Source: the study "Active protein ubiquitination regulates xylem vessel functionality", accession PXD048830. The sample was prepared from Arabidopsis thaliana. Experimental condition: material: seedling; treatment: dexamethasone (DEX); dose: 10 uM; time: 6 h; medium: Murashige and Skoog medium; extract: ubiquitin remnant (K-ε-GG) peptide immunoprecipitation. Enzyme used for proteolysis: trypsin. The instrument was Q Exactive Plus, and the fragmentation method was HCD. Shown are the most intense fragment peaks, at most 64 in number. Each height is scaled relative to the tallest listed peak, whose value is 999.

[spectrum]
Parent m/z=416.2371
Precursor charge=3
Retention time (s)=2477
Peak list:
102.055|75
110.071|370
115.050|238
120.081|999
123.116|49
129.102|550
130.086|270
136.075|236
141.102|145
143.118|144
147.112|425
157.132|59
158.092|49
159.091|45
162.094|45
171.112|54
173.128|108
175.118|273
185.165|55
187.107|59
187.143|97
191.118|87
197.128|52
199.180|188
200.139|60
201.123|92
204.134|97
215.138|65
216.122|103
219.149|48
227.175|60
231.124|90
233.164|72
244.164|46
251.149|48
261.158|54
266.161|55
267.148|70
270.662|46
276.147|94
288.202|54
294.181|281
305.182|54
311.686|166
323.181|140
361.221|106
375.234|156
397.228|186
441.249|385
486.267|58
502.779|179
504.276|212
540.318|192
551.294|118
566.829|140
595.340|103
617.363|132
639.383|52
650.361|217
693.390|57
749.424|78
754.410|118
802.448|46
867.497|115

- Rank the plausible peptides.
  K(+114.04)HLDVVFFK
Estimated confidence: confident, 99%

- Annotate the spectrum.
  110.071: H immonium
120.081: F immonium
129.102: y1-H2O+
130.086: y1-NH3+
147.112: y1+
270.662: y4++
294.181: y2+
311.686: y5-NH3++
441.249: y3+
502.779: y8++
540.318: y4+
639.383: y5+
754.410: y6+
867.497: y7+

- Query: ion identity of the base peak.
  That's F immonium at m/z 120.081, in other words the immonium ion of phenylalanine.